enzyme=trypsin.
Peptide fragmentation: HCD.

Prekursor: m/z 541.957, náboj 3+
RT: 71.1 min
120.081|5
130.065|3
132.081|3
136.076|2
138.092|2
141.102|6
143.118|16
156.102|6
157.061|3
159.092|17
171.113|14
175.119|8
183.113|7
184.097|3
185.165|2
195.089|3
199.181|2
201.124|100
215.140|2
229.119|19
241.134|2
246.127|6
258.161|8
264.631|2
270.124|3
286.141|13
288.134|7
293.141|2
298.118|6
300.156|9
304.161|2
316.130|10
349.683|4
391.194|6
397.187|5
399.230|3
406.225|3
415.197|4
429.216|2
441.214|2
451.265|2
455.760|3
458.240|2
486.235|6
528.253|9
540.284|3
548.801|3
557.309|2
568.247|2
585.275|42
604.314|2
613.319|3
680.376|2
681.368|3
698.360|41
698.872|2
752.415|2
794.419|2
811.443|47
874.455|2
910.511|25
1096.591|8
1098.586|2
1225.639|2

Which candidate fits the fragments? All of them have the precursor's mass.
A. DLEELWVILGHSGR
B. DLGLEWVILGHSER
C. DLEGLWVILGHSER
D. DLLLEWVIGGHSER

Best fit: B

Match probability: 99%
Labelled peaks:
mz,ion
143.118,internal LG-CO
159.092,immonium W
171.113,internal LG
175.119,y1+
195.089,internal GH
201.124,a2+
229.119,b2+
264.631,y4++
286.141,b3+
288.134,internal EW-CO
293.141,y5++
298.118,internal EW-H2O
300.156,internal GLE
304.161,y2+
316.130,internal EW
349.683,y6++
391.194,y3+
397.187,internal EWV-H2O
406.225,y7++
415.197,internal EWV
429.216,internal LEW
455.760,y8++
486.235,internal GLEW
528.253,y4+
540.284,y9-NH3++
548.801,y9++
568.247,y5-NH3+
585.275,y5+
604.314,y10-H2O++
613.319,y10++
698.360,y6+
794.419,y7-NH3+
811.443,y7+
910.511,y8+
1225.639,y10+